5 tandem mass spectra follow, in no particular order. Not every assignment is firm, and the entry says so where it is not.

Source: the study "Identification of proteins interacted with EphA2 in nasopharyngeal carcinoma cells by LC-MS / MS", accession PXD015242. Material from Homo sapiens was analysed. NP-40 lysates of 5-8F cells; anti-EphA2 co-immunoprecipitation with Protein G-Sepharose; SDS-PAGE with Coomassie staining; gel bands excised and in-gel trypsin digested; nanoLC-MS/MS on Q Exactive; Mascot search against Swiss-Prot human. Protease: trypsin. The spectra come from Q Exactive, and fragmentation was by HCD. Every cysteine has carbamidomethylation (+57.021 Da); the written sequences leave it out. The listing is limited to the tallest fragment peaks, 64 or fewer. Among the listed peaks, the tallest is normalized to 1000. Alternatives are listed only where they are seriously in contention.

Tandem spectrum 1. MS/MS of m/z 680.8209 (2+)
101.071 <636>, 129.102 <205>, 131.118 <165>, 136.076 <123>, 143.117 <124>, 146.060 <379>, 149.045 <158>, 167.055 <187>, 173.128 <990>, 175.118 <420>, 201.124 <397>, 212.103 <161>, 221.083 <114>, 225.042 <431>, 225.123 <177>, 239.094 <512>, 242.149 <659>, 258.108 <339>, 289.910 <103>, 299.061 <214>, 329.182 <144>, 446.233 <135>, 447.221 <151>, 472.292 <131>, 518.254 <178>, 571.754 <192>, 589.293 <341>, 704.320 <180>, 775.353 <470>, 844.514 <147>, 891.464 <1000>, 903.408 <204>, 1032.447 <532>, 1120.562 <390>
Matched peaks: 175.118: y1 | 447.221: y3 | 518.254: y4 | 589.293: y5 | 704.320: y6 | 775.353: y7 | 903.408: y8 | 1032.447: y9 | 201.124: b2 | 329.182: b3 | 571.754: y10-H2O++ | 173.128: a2 | 258.108: int(ADA) | 101.071: immonium Q
Proposed peptides: {"SLQEQADAAEE[+14.0157]R": 0.45, "SLQEQADAAE[+14.0157]ER": 0.45}

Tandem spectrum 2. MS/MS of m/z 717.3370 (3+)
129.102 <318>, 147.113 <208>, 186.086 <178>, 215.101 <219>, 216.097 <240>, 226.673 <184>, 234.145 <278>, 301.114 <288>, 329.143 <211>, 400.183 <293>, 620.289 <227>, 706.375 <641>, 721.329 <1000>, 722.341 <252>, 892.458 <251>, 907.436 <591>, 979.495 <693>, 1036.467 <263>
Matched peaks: 147.113: y1 | 234.145: y2 | 620.289: y5 | 721.329: y6 | 907.436: y8 | 1036.467: y9 | 215.101: b2 | 329.143: b3 | 400.183: b4 | 129.102: y1-H2O | 186.086: int(NA) | 216.097: int(QS) | 301.114: int(DNA)
Proposed peptides: {"VDNALQSGNSQESVTE[+14.0157]QDSK": 0.30, "VDNALQSGNSQESVTEQD[+14.0157]SK": 0.10}

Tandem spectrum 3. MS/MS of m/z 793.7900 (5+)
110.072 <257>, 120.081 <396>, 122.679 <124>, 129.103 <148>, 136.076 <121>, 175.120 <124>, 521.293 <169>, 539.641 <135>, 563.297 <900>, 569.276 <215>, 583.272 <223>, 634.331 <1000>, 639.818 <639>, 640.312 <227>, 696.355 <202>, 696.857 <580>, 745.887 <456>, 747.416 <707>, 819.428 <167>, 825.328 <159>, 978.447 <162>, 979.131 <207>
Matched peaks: 175.120: y1 | 563.297: y5 | 634.331: y6 | 747.416: y7 | 583.272: b10++ | 639.818: b11++ | 696.355: b12++ | 745.887: b13++ | 819.428: b14++ | 110.072: immonium H | 120.081: immonium F | 136.076: immonium Y | 696.857: b12++ 13C
Proposed peptides: {"DIGWRPDSTHLLVFSTESAFHYEADGANVLAGIMSR as its M+2 isotope": 0.85}
Elemental formula: C176H264N48O55S
Calculated mass: 3961.9057 Da
Bond coverage: 9 of 35
Order taken from the database: D1-H10, S15-V29, G32-S35

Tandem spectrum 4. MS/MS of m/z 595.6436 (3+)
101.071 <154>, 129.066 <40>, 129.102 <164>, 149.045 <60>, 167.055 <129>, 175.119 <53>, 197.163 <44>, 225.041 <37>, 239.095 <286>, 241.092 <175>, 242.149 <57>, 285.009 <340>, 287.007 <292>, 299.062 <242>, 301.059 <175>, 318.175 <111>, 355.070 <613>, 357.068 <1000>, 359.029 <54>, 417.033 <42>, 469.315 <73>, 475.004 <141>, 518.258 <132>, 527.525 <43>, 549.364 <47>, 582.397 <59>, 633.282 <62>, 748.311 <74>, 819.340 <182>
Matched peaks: 175.119: y1 | 318.175: y2 | 518.258: y4 | 633.282: y5 | 748.311: y6 | 819.340: y7 | 469.315: b4 | 582.397: b5 | 101.071: immonium Q
Proposed peptides: {"KIQVLQQQADDAEE[+14.0157]R": 0.80, "KIQVLQQQADDAE[+14.0157]ER": 0.10}

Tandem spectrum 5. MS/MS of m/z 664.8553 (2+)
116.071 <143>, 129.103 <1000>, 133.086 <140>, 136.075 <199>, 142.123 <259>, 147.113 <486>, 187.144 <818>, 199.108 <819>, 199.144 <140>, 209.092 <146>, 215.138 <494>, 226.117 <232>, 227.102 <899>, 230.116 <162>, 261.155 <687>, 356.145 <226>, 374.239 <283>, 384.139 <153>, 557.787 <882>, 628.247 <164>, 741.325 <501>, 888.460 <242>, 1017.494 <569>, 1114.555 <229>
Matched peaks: 147.113: y1 | 261.155: y2 | 374.239: y3 | 888.460: y7 | 1017.494: y8 | 1114.555: y9 | 557.787: y9++ | 215.138: b2 | 129.103: y1-H2O | 187.144: a2 | 199.108: int(TP) | 209.092: int(PE-H2O) | 227.102: int(PE) | 628.247: int(PEE[+14.0157]EE) | 741.325: int(PEE[+14.0157]EEI)
Proposed peptides: {"LTPEE[+14.0157]EEILNK": 0.30, "LTPEEE[+14.0157]EILNK": 0.30, "LTPEEEE[+14.0157]ILNK": 0.30}